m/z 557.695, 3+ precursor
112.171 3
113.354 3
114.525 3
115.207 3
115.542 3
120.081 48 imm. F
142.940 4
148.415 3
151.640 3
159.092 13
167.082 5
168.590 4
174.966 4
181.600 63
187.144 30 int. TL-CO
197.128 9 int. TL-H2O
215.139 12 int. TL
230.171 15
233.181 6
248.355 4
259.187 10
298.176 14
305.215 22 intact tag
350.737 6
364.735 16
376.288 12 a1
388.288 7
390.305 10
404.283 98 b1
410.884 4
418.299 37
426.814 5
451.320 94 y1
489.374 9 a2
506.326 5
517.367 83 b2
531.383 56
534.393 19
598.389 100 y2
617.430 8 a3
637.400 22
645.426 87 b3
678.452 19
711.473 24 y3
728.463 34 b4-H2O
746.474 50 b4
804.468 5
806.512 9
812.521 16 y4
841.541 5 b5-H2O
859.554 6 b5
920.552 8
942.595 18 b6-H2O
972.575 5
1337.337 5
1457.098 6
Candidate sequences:
1. [+304.2071]-VLQTLTLFK[+304.2071] (confidence 99%)
Formula: C67[13C]14H137N13[15N]4O19
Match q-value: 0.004
Specificity: one end was not made by the enzyme

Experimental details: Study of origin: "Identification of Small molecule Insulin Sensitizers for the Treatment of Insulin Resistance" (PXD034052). The sample under study is from Mus musculus. Sample conditions: multiplex: pooled TMTpro-16plex channels of mixed experimental conditions. Digestion enzyme: trypsin. Instrument = Orbitrap Eclipse; fragmentation = HCD.